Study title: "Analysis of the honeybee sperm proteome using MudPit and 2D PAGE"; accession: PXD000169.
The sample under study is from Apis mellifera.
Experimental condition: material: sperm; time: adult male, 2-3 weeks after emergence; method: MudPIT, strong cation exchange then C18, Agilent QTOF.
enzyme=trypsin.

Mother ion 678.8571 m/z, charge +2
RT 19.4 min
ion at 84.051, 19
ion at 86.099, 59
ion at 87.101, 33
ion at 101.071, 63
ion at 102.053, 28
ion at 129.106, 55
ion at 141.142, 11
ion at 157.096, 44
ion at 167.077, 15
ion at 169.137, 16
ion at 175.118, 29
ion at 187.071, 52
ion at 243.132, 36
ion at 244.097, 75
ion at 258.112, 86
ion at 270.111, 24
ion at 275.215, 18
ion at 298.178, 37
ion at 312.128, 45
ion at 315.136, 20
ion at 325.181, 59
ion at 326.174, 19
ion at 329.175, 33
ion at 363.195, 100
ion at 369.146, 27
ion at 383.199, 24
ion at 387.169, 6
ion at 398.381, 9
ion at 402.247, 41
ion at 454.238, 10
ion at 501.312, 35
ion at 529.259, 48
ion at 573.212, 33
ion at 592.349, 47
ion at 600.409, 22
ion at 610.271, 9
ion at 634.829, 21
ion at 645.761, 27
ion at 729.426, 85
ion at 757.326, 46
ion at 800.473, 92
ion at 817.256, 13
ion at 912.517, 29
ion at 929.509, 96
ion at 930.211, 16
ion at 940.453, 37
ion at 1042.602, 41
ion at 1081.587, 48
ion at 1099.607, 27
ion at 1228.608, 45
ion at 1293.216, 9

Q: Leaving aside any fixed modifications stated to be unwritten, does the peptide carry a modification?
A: No, nothing to report.

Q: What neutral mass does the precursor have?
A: Neutral mass = 2 × (m/z − 1.00728) = 1355.700 Da.

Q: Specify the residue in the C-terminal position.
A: Arginine [R].

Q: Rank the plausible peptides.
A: AGEGIEAEVVNLR
Probability: 0.99

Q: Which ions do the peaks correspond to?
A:
mz,ion
929.509,y8
800.473,y7
258.112,b3
729.426,y6
244.097,internal-GEG
101.071,a2
86.099,imm(L/I)
187.071,internal-GE
1081.587,y10-H2O
757.326,b8
1228.608,y11
402.247,y3
1042.602,y9
243.132,internal-IE
501.312,y4
175.118,y1
102.053,imm(E)
1099.607,y10
634.829,y12-NH3 2+
315.136,b4
610.271,b7-H2O

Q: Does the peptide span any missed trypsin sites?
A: No missed sites.

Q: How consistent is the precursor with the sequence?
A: Error -3.6 ppm vs. calculated m/z 678.8595.

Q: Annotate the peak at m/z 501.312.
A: The peak at m/z 501.312 is assigned to y4, which represents the last 4 residues (VNLR), charge 1+.

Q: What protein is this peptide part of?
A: Pyruvate dehydrogenase E1 component subunit beta (LOC412522, A0A7M7RBA3), residues 254 to 266.